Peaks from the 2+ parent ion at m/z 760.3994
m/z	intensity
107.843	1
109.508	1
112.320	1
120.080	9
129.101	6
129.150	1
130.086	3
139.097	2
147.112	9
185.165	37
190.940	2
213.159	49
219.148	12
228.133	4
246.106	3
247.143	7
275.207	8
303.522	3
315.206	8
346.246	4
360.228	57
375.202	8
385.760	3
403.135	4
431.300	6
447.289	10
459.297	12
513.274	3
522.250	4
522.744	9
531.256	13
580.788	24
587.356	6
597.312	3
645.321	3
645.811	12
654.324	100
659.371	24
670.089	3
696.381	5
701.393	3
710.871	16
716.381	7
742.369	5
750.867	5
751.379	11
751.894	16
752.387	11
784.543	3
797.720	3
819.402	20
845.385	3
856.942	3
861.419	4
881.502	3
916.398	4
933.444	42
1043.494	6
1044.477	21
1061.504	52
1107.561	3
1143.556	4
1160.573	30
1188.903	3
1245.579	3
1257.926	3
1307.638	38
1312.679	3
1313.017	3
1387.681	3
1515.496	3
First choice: VIFVQNC(+57.02)PDTAKK (near certain, 99%)
Theoretical neutral mass: 1518.7864 Da; Matched intensity: 86%; Precursor neutral mass: 1518.784 Da; Stretches of unproven order: P8-D9
Fragment assignments: {"120.080": "imm F", "129.101": "y1-H2O", "130.086": "y1-NH3", "147.112": "y1", "185.165": "a2", "213.159": "b2", "219.148": "internal FV-CO", "228.133": "internal VQ", "247.143": "internal FV", "275.207": "y2", "346.246": "y3", "360.228": "b3", "375.202": "internal FVQ", "403.135": "internal QNC(+57.02)", "431.300": "a4", "447.289": "y4", "459.297": "b4", "522.250": "y9-H2O^2", "522.744": "y9-NH3^2", "531.256": "y9^2", "580.788": "y10^2", "587.356": "b5", "645.321": "y11-H2O^2", "645.811": "y11-NH3^2", "654.324": "y11^2", "659.371": "y6", "701.393": "b6", "710.871": "y12^2", "751.894": "prec-NH3^2", "819.402": "y7", "861.419": "b7", "933.444": "y8", "1043.494": "y9-H2O", "1044.477": "y9-NH3", "1061.504": "y9", "1143.556": "y10-NH3", "1160.573": "y10", "1245.579": "b11", "1307.638": "y11"}

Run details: Sample details: run type: standard. For these spectra the fragmentation method was HCD. Source: synthetic peptides.